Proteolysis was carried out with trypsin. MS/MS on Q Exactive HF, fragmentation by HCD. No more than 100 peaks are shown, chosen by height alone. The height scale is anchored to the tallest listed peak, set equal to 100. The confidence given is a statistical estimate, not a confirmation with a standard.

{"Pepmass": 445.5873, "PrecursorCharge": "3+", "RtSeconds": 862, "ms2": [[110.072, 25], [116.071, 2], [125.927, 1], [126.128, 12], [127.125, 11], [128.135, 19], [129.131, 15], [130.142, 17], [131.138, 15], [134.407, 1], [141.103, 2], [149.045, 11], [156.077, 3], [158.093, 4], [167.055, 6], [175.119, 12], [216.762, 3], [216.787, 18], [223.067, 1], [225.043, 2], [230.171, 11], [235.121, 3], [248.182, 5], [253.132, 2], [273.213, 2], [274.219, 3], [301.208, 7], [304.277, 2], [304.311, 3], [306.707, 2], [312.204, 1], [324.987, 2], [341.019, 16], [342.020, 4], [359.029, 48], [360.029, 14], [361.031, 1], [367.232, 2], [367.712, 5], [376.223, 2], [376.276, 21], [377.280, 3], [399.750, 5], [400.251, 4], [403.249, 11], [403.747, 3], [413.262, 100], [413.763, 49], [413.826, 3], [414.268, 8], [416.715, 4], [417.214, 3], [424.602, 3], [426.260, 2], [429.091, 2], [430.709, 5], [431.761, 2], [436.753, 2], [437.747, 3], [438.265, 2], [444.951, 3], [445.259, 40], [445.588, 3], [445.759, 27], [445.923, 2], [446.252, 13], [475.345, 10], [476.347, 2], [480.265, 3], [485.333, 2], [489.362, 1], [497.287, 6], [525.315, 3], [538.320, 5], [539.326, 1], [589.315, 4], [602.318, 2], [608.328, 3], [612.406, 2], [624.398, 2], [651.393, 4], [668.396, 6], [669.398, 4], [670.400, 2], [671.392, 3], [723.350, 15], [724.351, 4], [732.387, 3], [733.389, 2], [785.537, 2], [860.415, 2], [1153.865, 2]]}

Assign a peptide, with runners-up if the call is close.
  [TMT6plex]-SYQDHVK[TMT6plex] | strong, 95%

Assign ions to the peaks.
mz,ion
376.28,y(1)+
475.35,y(2)+
612.41,y(3)+
306.71,y(3)++
480.27,b(2)+
608.33,b(3)+
723.35,b(4)+
860.42,b(5)+
430.71,b(5)++
445.59,precursor+++
110.07,imm. H
230.17,cleaved tag
126.13,reporter ion
127.13,reporter ion
128.14,reporter ion
129.13,reporter ion
130.14,reporter ion
131.14,reporter ion
377.28,y(1)+ iso1
445.92,precursor+++ iso1
476.35,y(2)+ iso1
724.35,b(4)+ iso1

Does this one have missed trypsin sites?
No missed sites.

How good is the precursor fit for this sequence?
Calculated m/z: 445.5871; error: +0.4 ppm.

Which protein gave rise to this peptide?
Ribosome-binding protein 1 (Rrbp1, F1M853), residues 815 to 821.